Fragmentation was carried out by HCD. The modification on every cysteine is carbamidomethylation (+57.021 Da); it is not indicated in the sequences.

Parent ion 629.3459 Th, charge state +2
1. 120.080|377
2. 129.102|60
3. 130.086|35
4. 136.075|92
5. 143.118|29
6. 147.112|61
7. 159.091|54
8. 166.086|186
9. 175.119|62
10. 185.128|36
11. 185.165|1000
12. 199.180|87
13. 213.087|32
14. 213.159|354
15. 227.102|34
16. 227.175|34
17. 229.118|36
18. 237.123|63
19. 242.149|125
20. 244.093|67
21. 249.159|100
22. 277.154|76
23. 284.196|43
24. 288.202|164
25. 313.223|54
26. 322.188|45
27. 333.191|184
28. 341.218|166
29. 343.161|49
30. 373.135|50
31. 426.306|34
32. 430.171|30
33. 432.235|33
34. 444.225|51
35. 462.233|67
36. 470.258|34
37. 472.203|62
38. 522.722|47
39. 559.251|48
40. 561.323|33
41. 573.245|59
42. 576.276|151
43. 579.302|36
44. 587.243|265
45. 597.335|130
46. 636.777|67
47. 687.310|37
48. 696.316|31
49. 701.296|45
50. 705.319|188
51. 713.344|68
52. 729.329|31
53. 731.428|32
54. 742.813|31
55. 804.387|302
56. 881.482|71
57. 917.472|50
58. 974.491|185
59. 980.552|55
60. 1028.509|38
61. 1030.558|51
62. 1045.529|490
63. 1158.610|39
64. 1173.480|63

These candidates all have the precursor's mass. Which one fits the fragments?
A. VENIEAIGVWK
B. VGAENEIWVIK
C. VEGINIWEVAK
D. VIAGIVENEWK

Chosen: D (VIAGIVENEWK).

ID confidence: very strong
Peak labels: y1-H2O at 129.102, y1-NH3 at 130.086, y1 at 147.112, imm W at 159.091, int IA at 185.128, a2 at 185.165, b2 at 213.159, int VE at 229.118, int IAG at 242.149, int EN at 244.093, b3 at 284.196, a4 at 313.223, y2 at 333.191, b4 at 341.218, int VEN at 343.161, int ENE at 373.135, int NEW at 430.171, y3-H2O at 444.225, y3 at 462.233, int VENE at 472.203, y4-NH3 at 559.251, y4 at 576.276, y5-H2O at 687.310, y5 at 705.319, y6 at 804.387, y7 at 917.472, y8 at 974.491, y9-NH3 at 1028.509, y9 at 1045.529, y10 at 1158.610